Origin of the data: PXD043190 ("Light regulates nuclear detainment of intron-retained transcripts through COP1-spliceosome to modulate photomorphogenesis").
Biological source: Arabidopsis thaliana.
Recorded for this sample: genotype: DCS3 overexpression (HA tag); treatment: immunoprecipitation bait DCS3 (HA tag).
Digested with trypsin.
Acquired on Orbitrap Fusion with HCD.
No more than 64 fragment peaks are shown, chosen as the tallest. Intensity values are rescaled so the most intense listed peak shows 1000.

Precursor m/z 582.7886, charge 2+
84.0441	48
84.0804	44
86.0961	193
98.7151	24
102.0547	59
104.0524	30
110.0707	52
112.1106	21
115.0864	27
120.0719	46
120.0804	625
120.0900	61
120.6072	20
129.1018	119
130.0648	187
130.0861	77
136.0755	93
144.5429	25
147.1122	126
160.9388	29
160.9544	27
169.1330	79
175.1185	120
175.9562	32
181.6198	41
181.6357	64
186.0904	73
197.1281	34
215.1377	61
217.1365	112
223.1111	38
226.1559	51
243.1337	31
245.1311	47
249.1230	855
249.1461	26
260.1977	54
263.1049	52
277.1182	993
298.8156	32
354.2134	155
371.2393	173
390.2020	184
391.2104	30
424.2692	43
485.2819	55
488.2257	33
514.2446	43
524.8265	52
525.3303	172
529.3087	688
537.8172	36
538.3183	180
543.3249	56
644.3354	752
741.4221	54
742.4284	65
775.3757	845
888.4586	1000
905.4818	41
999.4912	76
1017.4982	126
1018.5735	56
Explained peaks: 888.46 -> y8, 277.12 -> b2, 249.12 -> a2, 775.38 -> y7, 644.34 -> y6, 529.31 -> y5, 120.08 -> Imm-F, 86.10 -> Imm-L/I, 390.20 -> b3, 371.24 -> y3, 354.21 -> y3-NH3, 1017.50 -> y9, 175.12 -> y1, 217.14 -> internal LM-CO, 169.13 -> internal PV-CO, 999.49 -> y9-H2O, 215.14 -> internal EL-CO, 102.05 -> Imm-E, 84.04 -> Imm-E-H2O, 245.13 -> internal LM, 197.13 -> internal PV, 243.13 -> internal EL, 104.05 -> Imm-M
Sequence: FELMDGTPVR
Certainty: 0.99
Modifications: none
Chemical formula: C51H81N13O16S
Calculated mass: 1163.5645 Da
Matched intensity: 76%
Bonds covered: 7 of 9
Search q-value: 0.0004
Order taken from the database: G6-T7, P8-V9